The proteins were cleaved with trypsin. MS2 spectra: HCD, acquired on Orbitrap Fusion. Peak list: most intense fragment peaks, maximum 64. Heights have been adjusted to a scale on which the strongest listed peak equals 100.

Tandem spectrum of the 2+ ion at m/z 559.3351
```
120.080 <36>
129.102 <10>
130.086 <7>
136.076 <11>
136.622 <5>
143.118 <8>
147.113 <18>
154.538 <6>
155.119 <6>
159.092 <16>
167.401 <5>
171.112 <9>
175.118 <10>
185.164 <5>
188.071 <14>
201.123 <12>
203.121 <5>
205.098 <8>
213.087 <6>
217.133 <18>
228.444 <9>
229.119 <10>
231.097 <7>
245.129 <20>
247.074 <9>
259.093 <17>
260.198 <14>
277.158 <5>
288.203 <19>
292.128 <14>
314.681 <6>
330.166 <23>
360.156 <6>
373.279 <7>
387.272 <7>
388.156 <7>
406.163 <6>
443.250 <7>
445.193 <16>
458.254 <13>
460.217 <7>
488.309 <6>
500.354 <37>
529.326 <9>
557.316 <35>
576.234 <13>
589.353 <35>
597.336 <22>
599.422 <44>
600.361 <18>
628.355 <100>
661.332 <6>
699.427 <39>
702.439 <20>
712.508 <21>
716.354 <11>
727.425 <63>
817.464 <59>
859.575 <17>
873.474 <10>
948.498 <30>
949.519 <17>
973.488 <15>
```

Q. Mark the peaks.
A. 120.080 [F immonium]; 175.118 [y1]; 231.097 [a2]; 259.093 [b2]; 288.203 [y2]; 387.272 [y3]; 388.156 [b3-18]; 406.163 [b3]; 500.354 [y4]; 599.422 [y5]; 712.508 [y6]; 859.575 [y7]

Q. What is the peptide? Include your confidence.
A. {"EEFLVLVIR": "almost certain, 99%"}

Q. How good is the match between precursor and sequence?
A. The expected m/z is 559.3344, making the error +1.2 ppm.

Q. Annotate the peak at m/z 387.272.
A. Identity of m/z 387.272: y3 - the last 3 residues (VIR), charge 1+.

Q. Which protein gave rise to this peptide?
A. Protein S100-A8 (S100a8, P50115), residues 69 to 77.